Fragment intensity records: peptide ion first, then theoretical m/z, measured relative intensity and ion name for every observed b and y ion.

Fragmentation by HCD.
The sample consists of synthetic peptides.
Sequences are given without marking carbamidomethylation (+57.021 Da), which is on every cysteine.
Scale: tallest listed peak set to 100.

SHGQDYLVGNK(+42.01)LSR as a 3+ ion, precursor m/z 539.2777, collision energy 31
175.119 Th, 6 (y1); 225.098 Th, 6 (b2); 262.151 Th, 11 (y2)
344.638 Th, 2 (b6++); 358.706 Th, 3 (y6++); 375.235 Th, 12 (y3)
401.180 Th, 4 (b7++); 408.240 Th, 6 (y7++); 410.178 Th, 2 (b4)
525.205 Th, 18 (b5); 545.341 Th, 10 (y4); 621.299 Th, 3 (b11++)
659.383 Th, 16 (y5); 688.269 Th, 55 (b6); 716.405 Th, 100 (y6)
801.353 Th, 47 (b7); 815.473 Th, 46 (y7); 900.421 Th, 4 (b8)
928.557 Th, 6 (y8)

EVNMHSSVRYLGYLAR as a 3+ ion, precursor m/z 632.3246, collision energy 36
175.119 Th, 53 (y1); 229.118 Th, 26 (b2); 343.161 Th, 17 (b3)
359.240 Th, 6 (y3); 579.325 Th, 10 (y5); 599.341 Th, 20 (y10++)
642.857 Th, 93 (y11++); 692.409 Th, 6 (y6); 711.386 Th, 100 (y12++)
776.906 Th, 45 (y13++); 825.409 Th, 22 (b14++); 833.928 Th, 98 (y14++)
855.472 Th, 10 (y7); 883.462 Th, 7 (y15++)

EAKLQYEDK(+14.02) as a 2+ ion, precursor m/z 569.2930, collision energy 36
161.128 Th, 37 (y1); 201.087 Th, 2 (b2); 276.155 Th, 45 (y2)
405.198 Th, 22 (y3); 442.266 Th, 12 (b4); 469.253 Th, 30 (y7++)
504.772 Th, 11 (y8++); 568.261 Th, 58 (y4); 696.320 Th, 46 (y5)
809.404 Th, 100 (y6); 937.499 Th, 10 (y7)

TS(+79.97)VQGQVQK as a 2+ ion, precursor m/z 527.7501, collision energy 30
147.113 Th, 22 (y1); 269.053 Th, 7 (b2); 275.171 Th, 17 (y2)
344.193 Th, 6 (y6++); 374.240 Th, 12 (y3); 502.298 Th, 4 (y4)
559.320 Th, 100 (y5); 687.378 Th, 86 (y6); 786.447 Th, 12 (y7)
953.445 Th, 3 (y8)

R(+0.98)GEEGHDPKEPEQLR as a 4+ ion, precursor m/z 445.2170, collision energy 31
175.119 Th, 13 (y1); 288.203 Th, 17 (y2); 321.682 Th, 45 (y5++)
332.854 Th, 2 (y8+++); 416.262 Th, 40 (y3); 416.883 Th, 3 (y10+++)
435.890 Th, 3 (y11+++); 450.251 Th, 12 (y7++); 478.904 Th, 2 (y12+++)
498.777 Th, 92 (y8++); 535.250 Th, 3 (b14+++); 540.925 Th, 10 (y14+++)
545.304 Th, 21 (y4); 556.291 Th, 5 (y9++); 624.820 Th, 2 (y10++)
642.357 Th, 100 (y5); 653.331 Th, 6 (y11++); 717.852 Th, 7 (y12++)
771.400 Th, 37 (y6); 879.359 Th, 2 (b8); 899.495 Th, 7 (y7)
996.547 Th, 6 (y8)

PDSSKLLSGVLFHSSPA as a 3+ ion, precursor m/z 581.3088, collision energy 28
187.108 Th, 100 (y2); 213.087 Th, 14 (b2); 274.140 Th, 10 (y3)
371.211 Th, 13 (b7++); 414.727 Th, 6 (b8++); 429.229 Th, 4 (y8++)
443.237 Th, 5 (b9++); 492.772 Th, 4 (b10++); 498.231 Th, 6 (y5)
515.246 Th, 7 (b5); 549.314 Th, 7 (b11++); 628.330 Th, 11 (b6)
645.299 Th, 12 (y6); 678.388 Th, 5 (y13++); 691.377 Th, 11 (b13++)
734.893 Th, 16 (b14++); 741.414 Th, 10 (b7); 758.383 Th, 23 (y7)
765.420 Th, 29 (y15++); 778.409 Th, 47 (b15++); 822.933 Th, 22 (y16++)
885.468 Th, 6 (b9); 914.473 Th, 10 (y9); 984.536 Th, 7 (b10)
1001.505 Th, 14 (y10); 1114.589 Th, 5 (y11); 1244.688 Th, 4 (b12)

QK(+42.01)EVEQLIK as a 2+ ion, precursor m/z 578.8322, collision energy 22
147.113 Th, 59 (y1); 260.197 Th, 32 (y2); 299.171 Th, 29 (b2)
373.281 Th, 18 (y3); 428.214 Th, 7 (b3); 449.237 Th, 6 (b7++)
501.340 Th, 35 (y4); 505.779 Th, 3 (b8++); 514.803 Th, 9 (y8++)
527.282 Th, 3 (b4); 630.382 Th, 98 (y5); 656.325 Th, 4 (b5)
729.451 Th, 53 (y6); 784.384 Th, 5 (b6); 858.493 Th, 100 (y7)
897.468 Th, 9 (b7); 1010.552 Th, 9 (b8); 1028.599 Th, 4 (y8)

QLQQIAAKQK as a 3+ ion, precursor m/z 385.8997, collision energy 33
147.113 Th, 49 (y1); 237.655 Th, 6 (y4++); 242.150 Th, 18 (b2)
273.174 Th, 23 (y5++); 275.171 Th, 41 (y2); 329.716 Th, 15 (y6++)
370.208 Th, 19 (b3); 403.266 Th, 32 (y3); 474.303 Th, 59 (y4)
498.267 Th, 9 (b4); 545.341 Th, 100 (y5); 658.425 Th, 20 (y6)

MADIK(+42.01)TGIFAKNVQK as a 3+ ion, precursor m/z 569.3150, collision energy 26
147.113 Th, 6 (y1); 203.085 Th, 18 (b2); 275.171 Th, 1 (y2)
318.112 Th, 14 (b3); 417.745 Th, 2 (y7++); 488.283 Th, 2 (y4)
502.798 Th, 4 (y9++); 553.322 Th, 25 (y10++); 616.378 Th, 1 (y5)
638.375 Th, 42 (y11++); 687.415 Th, 4 (y6); 694.917 Th, 24 (y12++)
716.387 Th, 2 (b13++); 752.430 Th, 100 (y13++); 759.371 Th, 2 (b7)
787.949 Th, 72 (y14++); 834.483 Th, 11 (y7); 1004.589 Th, 5 (y9)
1105.636 Th, 5 (y10)

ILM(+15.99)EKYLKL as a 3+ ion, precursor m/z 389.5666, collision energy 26
132.102 Th, 5 (y1); 227.175 Th, 5 (b2); 260.197 Th, 11 (y2)
373.281 Th, 3 (y3); 374.211 Th, 1 (b3); 470.762 Th, 42 (y7++)
518.299 Th, 5 (b8++); 527.304 Th, 100 (y8++); 536.344 Th, 4 (y4)
664.439 Th, 3 (y5); 793.482 Th, 11 (y6); 794.412 Th, 14 (b6)
940.517 Th, 6 (y7)

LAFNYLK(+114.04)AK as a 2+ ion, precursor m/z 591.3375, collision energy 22
147.113 Th, 12 (y1); 185.128 Th, 38 (b2); 218.150 Th, 14 (y2)
332.197 Th, 14 (b3); 425.743 Th, 2 (y6++); 446.240 Th, 11 (b4)
460.288 Th, 23 (y3); 499.277 Th, 100 (y7++); 534.795 Th, 22 (y8++)
573.372 Th, 40 (y4); 609.303 Th, 10 (b5); 722.387 Th, 6 (b6)
736.435 Th, 40 (y5); 850.478 Th, 50 (y6); 964.525 Th, 9 (b7)
997.547 Th, 68 (y7); 1035.562 Th, 6 (b8); 1068.584 Th, 19 (y8)

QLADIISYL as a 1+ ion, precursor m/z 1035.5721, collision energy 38
242.150 Th, 94 (b2); 313.187 Th, 40 (b3); 428.214 Th, 100 (b4)
541.298 Th, 15 (b5)